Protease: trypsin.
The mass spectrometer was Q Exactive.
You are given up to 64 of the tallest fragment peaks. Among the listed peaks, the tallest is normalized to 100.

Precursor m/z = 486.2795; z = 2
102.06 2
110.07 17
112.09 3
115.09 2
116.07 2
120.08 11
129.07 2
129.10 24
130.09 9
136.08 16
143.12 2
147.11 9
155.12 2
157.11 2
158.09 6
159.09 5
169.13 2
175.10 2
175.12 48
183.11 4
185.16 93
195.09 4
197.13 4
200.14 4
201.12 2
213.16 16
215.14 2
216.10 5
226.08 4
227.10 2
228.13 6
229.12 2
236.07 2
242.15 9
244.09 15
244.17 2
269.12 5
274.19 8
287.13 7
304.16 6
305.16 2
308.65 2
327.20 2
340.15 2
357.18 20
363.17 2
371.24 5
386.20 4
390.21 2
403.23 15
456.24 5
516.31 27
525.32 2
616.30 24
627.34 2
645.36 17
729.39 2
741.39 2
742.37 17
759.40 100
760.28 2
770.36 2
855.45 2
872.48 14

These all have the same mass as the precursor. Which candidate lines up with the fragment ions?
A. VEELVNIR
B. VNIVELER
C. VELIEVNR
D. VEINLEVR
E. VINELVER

(E)
Matches (b and y ions) = 3 for A, 5 for B, 3 for C, 7 for D and 10 for E.

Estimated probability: 0.99
Fragment annotation:
102.06,E immonium
112.09,R-17 immonium
157.11,y1-18
158.09,y1-17
175.12,y1
185.16,a2
200.14,int IN-28
201.12,int VE-28
213.16,b2
216.10,int NE-28
226.08,int NE-18
228.13,int IN
229.12,int VE
244.09,int NE
287.13,y2-17
304.16,y2
327.20,b3
357.18,int INE
386.20,y3-17
403.23,y3
456.24,b4
516.31,y4
627.34,y5-18
645.36,y5
741.39,y6-18
742.37,y6-17
759.40,y6
855.45,y7-17
872.48,y7